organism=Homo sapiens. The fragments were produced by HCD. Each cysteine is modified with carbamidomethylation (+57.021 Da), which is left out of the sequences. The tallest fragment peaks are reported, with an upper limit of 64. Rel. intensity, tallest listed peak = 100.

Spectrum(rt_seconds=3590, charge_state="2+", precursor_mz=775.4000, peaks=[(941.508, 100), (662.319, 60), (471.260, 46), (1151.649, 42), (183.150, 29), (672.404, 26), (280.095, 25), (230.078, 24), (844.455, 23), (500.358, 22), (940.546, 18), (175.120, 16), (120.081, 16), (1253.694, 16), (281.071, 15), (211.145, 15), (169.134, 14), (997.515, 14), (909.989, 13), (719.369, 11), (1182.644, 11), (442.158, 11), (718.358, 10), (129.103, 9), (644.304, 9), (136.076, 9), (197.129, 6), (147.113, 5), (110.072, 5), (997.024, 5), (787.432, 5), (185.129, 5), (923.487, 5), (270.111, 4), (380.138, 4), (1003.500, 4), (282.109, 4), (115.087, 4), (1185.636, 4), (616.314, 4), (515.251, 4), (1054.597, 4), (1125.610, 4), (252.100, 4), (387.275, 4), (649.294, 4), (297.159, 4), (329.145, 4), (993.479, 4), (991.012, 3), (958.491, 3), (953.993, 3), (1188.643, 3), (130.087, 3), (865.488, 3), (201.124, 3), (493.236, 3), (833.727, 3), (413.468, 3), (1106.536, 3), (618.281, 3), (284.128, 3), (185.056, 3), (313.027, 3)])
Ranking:
1) [Acetyl]-CPVPLPGDGDLLVR (prob. 90%)
Mass error: -7.5 ppm
Matched intensity: 44%
Backbone bonds with an ion: 9 of 13
Protein: Prostaglandin reductase 3 (PTGR3, Q8N4Q0)
Observed mass: 1548.785 Da
Labelled peaks: {"y1+": 175.12, "y3+": 387.28, "y4+": 500.36, "y6+": 672.40, "y7+": 787.43, "y8+": 844.46, "y9+": 941.51, "y9++": 471.26, "y10+": 1054.60, "y11+": 1151.65, "y9-H2O+": 923.49, "internal GDG": 230.08, "internal PGD": 270.11, "internal PGDGD": 442.16}